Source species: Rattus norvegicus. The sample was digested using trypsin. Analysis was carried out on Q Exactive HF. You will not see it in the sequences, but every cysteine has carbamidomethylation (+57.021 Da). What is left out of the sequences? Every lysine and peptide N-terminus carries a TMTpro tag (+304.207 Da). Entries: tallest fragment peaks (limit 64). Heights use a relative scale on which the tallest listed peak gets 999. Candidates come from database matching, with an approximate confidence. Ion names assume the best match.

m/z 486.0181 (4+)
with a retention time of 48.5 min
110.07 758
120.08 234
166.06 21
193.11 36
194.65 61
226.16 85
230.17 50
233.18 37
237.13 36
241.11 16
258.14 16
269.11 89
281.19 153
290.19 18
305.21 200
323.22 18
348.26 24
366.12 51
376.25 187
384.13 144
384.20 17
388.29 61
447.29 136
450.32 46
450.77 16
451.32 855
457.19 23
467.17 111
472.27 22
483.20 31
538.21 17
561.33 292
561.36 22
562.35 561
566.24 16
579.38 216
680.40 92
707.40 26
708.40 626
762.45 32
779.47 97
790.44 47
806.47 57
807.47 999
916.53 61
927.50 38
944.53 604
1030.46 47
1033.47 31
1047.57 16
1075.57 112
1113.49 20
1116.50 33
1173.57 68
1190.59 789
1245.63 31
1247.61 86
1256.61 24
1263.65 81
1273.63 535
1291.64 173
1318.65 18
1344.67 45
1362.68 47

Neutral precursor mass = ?
1940.043 Da, found by subtracting 1.00728 from the m/z and multiplying the difference by 4.

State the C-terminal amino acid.
K = lysine.

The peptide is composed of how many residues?
Peptide length = 12 residues.

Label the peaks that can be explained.
y1	451.32
y1^2	226.16
y2	579.38
y2^2	290.19
b1	376.25
b2	447.29
b3	561.33
b4	708.40
b5	807.47
b6	944.53
b7	1075.57
b8	1190.59
b9	1291.64
b10	1362.68
y2-H2O	561.36
y2-NH3	562.35
b5-NH3	790.44
b6-NH3	927.50
b8-NH3	1173.57
b9-H2O	1273.63
b10-H2O	1344.67
a1	348.26
a4	680.40
a5	779.47
a6	916.53
a7	1047.57
a9	1263.65
int. VH	237.13
int. HM-CO	241.11
int. HM	269.11
int. HMD	384.13
int. FVH	384.20
int. VHMD	483.20
immonium H	110.07
immonium F	120.08
whole tag	305.21

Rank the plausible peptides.
AANFVHMDTAQK (0.99)